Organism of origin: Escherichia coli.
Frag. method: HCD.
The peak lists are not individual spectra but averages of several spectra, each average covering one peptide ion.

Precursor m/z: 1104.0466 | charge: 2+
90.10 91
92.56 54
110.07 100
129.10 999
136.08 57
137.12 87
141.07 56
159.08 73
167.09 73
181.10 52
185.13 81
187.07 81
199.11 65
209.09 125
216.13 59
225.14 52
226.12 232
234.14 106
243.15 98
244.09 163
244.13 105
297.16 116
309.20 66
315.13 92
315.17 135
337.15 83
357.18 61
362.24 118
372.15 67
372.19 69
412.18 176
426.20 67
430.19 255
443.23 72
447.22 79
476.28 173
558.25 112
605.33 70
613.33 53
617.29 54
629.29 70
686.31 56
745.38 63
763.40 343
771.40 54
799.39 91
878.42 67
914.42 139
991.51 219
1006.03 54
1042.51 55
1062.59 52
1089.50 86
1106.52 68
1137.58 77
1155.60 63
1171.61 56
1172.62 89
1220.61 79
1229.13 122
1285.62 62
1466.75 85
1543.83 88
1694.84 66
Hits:
1) DQAGIDKIM[+15.9949]IDLDGTENKSK: very strong, 99%
Chemical formula: C91H155N25O36S | Monoisotopic mass: 2206.0787 Da | Share of listed intensity explained: 44% | Bonds covered: 11 of 19 | Taxon: Escherichia coli | Residues the ladder does not order: D1-Q2, I5-I10, G14-T15, S19-K20
Ions assigned:
234.14: y2
362.24: y3
476.28: y4
605.33: y5
763.40: y7
878.42: y8
991.51: y9
1106.52: y10
244.09: b2
315.13: b3
372.15: b4
129.10: y1-18
216.13: y2-18
745.38: y7-18
1089.50: y10-17
1543.83: y14-64
914.42: b17-18^2
357.18: internal AGID
372.19: internal ENK